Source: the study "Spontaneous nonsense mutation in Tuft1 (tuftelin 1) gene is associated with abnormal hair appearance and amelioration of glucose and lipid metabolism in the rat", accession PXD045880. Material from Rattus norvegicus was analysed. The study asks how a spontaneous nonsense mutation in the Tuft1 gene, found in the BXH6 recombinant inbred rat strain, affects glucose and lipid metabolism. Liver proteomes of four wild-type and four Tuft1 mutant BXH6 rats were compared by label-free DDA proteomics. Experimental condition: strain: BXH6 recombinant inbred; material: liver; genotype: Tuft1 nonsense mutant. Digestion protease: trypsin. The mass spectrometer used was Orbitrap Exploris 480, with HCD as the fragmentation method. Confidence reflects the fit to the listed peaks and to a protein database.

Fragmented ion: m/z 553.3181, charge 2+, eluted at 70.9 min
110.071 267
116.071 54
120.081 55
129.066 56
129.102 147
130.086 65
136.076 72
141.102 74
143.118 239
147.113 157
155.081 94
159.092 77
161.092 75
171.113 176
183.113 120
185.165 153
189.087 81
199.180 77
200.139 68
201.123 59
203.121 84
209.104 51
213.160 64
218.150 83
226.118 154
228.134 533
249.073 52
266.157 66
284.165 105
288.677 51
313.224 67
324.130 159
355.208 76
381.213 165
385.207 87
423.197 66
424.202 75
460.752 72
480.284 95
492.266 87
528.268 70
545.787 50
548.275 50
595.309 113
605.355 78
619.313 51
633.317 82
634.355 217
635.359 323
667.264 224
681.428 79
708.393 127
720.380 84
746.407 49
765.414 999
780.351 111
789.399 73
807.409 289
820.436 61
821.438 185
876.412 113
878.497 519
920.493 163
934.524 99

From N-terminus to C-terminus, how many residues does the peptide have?
Residue count: 11.

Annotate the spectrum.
[(129.07, "b2+"), (129.10, "y1-H2O+"), (130.09, "y1-NH3+"), (136.08, "immonium Y"), (147.11, "y1+"), (200.14, "a3+"), (201.12, "y2-NH3+"), (218.15, "y2+"), (228.13, "b3+"), (381.21, "y3+"), (385.21, "int GLDV"), (480.28, "y4+"), (595.31, "y5+"), (708.39, "y6+"), (765.41, "y7+"), (878.50, "y8+")]

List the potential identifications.
AGVIGLDVYAK
Probability: 99%
Not ruled out: nothing close

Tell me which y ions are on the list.
y1, y2, y3, y4, y5, y6, y7 and y8.

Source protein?
Epiplakin 1 (Eppk1, A0A8I6AHY5), residues 678 to 688.

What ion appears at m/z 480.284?
Ion y4+ is the peak at m/z 480.284: the last 4 residues (VYAK), charge 1+.